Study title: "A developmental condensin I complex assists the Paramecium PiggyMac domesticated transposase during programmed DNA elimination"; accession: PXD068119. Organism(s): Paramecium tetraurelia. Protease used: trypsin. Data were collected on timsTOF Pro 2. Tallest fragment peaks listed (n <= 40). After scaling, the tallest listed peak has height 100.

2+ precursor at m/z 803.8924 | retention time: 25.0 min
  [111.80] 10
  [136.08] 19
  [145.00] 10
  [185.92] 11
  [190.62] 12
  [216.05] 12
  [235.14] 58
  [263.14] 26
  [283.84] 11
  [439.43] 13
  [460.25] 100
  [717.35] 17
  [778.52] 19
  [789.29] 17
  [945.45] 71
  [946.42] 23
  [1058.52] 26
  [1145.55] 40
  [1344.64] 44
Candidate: VYAQSLNNEQPSTR, 0.90
Chemical formula: C67H107N21O25
Monoisotopic mass: 1605.7747 Da
Precursor mass error: -2.8 ppm
Matched intensity: 75%
From protein: Uncharacterized protein (GSPATT00034218001, A0C1S4)
Species: Paramecium tetraurelia
Observed mass: 1605.770 Da
Order not shown by the fragments: V1-Y2, A3-Q4, E9-Q10, P11-R14
Peaks accounted for: 460.25 y4 | 945.45 y8 | 235.14 a2 | 1344.64 y12 | 1145.55 y10 | 263.14 b2 | 1058.52 y9 | 136.08 imm. Y | 717.35 y6